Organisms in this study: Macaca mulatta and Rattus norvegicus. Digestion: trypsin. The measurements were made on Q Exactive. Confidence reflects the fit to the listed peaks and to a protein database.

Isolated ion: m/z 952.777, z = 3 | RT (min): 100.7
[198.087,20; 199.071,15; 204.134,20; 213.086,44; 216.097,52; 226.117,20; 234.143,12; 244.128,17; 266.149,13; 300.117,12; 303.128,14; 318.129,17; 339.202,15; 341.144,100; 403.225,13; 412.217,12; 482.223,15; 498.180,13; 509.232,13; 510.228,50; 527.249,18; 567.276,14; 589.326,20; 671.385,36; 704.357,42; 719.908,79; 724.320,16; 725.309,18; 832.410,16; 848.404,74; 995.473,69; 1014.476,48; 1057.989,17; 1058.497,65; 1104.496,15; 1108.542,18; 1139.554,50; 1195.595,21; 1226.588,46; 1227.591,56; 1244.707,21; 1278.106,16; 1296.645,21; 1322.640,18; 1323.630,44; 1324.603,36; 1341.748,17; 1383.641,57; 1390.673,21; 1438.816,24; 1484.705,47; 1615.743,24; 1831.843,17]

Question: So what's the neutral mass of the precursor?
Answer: The calculation (m/z − 1.00728) × 3 returns 2855.309 Da.

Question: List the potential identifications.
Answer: QSSPDQVSPVSEMTSTSLYQDKQEGK
Est. probability: 99%

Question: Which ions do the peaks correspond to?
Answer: b_2-H2O+ = 198.09 | b_2-NH3+ = 199.07 | y_2+ = 204.13 | b_2+ = 216.10 | SPD internal = 300.12 | b_3+ = 303.13 | PDQ internal = 341.14 | QVSP internal = 412.22 | b_5-NH3+ = 498.18 | y_5+ = 589.33 | y_6+ = 704.36 | b_7-H2O+ = 724.32 | b_7-NH3+ = 725.31 | y_7+ = 832.41 | y_8+ = 995.47 | y_18++ = 1014.48 | y_19++ = 1057.99 | y_9+ = 1108.54 | y_10+ = 1195.60 | y_11+ = 1296.65 | y_12+ = 1383.64 | y_13+ = 1484.71 | y_14+ = 1615.74 | y_16+ = 1831.84

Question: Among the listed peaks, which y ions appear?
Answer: y2, y5, y6, y7, y8, y9, y10, y11, y12, y13, y14, y16, y18 and y19.

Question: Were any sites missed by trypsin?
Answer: 1 left uncut: after K22.